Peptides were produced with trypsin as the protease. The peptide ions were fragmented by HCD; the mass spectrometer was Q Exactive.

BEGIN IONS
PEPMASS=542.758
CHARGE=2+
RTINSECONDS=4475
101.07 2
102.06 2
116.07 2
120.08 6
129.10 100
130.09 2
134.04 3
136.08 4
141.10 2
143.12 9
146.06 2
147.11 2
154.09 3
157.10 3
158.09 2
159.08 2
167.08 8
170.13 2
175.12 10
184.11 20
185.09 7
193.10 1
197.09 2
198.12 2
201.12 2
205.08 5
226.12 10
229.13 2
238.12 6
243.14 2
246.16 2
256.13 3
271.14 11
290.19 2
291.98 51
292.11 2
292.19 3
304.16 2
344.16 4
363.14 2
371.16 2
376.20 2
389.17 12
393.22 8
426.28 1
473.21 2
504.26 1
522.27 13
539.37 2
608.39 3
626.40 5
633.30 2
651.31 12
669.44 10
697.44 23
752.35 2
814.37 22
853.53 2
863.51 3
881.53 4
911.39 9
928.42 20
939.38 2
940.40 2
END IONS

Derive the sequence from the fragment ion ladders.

The precursor at m/z 542.758, charge 2+, has a neutral mass of 1083.501 Da.

y series (read from the C-terminus; start 19.018, water plus a proton):
y1 175.12: +156.10 = R
y2 246.16: +71.04 = A
y3 393.22: +147.06 = F
y4 522.27: +129.05 = E
y5 651.31: +129.04 = E
y6 814.37: +163.06 = Y
y7 928.42: +114.05 = N
MH+ - last y ion: 156.09 = V with the terminal +57.02

b series from the N-terminal end, starting value H+ (1.007):
b1 157.10: +156.09 = V with the terminal +57.02
b2 271.14: +114.04 = N

Peptide match (cam)-VNYEEFAR; calc. mass 1083.499 Da.

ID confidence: 0.90
Peaks accounted for:
102.06 → immonium E
120.08 → immonium F
129.10 → a1
136.08 → immonium Y
157.10 → b1
158.09 → y1-NH3
175.12 → y1
229.13 → y2-NH3
243.14 → a2
246.16 → y2
271.14 → b2
376.20 → y3-NH3
393.22 → y3
504.26 → y4-H2O
522.27 → y4
633.30 → y5-H2O
651.31 → y5
814.37 → y6
911.39 → y7-NH3
928.42 → y7